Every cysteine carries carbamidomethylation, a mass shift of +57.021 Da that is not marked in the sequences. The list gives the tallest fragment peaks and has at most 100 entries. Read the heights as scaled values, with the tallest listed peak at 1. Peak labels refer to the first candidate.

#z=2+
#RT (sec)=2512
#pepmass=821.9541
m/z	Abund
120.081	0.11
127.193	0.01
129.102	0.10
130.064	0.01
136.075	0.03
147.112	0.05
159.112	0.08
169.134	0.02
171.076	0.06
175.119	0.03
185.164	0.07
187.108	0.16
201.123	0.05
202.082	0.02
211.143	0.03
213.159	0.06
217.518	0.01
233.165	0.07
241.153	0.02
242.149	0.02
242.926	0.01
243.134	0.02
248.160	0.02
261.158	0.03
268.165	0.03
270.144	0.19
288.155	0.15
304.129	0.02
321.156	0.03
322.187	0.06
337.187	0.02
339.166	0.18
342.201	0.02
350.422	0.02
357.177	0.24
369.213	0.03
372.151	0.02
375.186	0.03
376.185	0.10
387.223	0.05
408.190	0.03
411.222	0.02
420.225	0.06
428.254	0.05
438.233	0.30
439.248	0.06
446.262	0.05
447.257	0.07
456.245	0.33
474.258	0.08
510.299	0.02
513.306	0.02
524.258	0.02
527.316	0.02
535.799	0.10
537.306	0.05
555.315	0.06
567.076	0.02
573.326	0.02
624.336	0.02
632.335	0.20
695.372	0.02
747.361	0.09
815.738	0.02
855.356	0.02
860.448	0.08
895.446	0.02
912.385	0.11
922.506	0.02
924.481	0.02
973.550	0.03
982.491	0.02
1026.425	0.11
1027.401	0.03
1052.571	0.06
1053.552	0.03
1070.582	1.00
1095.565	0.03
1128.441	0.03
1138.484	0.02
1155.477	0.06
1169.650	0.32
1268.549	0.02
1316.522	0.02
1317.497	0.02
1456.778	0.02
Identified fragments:
- 147.112: y1
- 248.160: y2
- 447.257: y4
- 632.335: y6
- 747.361: y7
- 860.448: y8
- 1070.582: y10
- 535.799: y10++
- 1169.650: y11
- 187.108: b2
- 288.155: b3
- 375.186: b4
- 474.258: b5
- 573.326: b6
- 129.102: y1-H2O
- 1052.571: y10-H2O
- 1053.552: y10-NH3
- 270.144: b3-H2O
- 357.177: b4-H2O
- 456.245: b5-H2O
- 555.315: b6-H2O
- 159.112: a2
- 446.262: a5
- 201.123: int. VT
- 211.143: int. PL
- 342.201: int. LID
- 372.151: int. DGQA
- 387.223: int. VTSV
- 624.336: int. PLIDGQ
Best candidate: SVTSVVPLIDGQAQTK
Confidence: 0.99
Competing matches: none
Formula: C71H123N19O25; Mass error: -0.1 ppm; Intensity explained: 61%; Bonds covered: 11 of 15; Source protein: Putative peptidase S15 (TGGT1_218540, A0A125YXV8); Position in protein: 199-214; Protein's organism: Toxoplasma gondii; Neutral mass: 1641.894 Da

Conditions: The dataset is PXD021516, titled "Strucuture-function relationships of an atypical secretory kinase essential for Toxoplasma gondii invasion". In terms of species, the sample is from Toxoplasma gondii GT1. Toxoplasma gondii tachyzoites with the rhoptry kinase RON13 knocked down were compared with parental parasites. RON4 was immunoprecipitated and analysed by mass spectrometry to study the RON complex. The study aims to show how RON13 affects phosphorylation and invasion. The proteins underwent trypsin digestion. The peptides were measured on Q Exactive Plus.